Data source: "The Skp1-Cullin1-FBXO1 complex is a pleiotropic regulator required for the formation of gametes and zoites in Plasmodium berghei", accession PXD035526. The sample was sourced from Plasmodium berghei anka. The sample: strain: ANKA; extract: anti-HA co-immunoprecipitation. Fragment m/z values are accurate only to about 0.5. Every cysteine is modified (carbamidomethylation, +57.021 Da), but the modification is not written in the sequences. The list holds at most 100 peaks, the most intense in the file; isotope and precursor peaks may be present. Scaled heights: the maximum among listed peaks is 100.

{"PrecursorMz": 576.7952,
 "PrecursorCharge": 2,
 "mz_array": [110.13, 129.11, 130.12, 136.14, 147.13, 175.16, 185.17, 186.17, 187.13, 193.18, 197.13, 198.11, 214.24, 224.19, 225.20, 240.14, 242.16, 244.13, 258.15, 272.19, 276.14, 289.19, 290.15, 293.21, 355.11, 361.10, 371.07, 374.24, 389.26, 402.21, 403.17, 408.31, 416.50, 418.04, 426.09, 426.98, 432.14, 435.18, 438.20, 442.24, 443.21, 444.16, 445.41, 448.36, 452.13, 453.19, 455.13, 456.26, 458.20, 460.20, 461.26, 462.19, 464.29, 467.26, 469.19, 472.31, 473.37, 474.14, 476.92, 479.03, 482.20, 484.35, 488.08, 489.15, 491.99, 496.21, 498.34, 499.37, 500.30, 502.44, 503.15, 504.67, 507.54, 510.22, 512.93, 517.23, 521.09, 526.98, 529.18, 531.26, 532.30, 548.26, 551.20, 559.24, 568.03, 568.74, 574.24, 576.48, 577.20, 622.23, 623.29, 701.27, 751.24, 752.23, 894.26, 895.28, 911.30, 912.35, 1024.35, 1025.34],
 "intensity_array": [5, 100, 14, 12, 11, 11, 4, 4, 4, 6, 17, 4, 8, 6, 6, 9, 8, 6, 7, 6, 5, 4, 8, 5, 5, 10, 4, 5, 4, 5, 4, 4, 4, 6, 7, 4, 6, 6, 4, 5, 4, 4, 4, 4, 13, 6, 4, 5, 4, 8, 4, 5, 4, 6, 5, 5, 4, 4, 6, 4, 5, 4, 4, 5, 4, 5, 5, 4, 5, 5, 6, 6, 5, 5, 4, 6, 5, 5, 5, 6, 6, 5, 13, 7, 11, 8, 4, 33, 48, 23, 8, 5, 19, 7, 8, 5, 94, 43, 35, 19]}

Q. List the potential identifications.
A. KICEAVYNR 99%

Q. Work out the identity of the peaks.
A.
y1 +R: 175.16
y2 +N: 289.19
y3 +Y: 452.13
y4 +V: 551.20
y5 +A: 622.23
y6 +E: 751.24
y7 +C: 911.30
y8 +I: 1024.35
b2 +KI: 242.16
b3 +C: 402.21
b4 +E: 531.26
b6 +AV: 701.27
y7-17: 894.26
precursor-18(2+): 568.03
immonium Y: 136.14
y3 isotope: 453.19
y5 isotope: 623.29
y6 isotope: 752.23
y7-17 isotope: 895.28
y7 isotope: 912.35
y8 isotope: 1025.34

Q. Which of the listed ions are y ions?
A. y1, y2, y3, y4, y5, y6, y7 and y8.

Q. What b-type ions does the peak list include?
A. b2, b3, b4 and b6.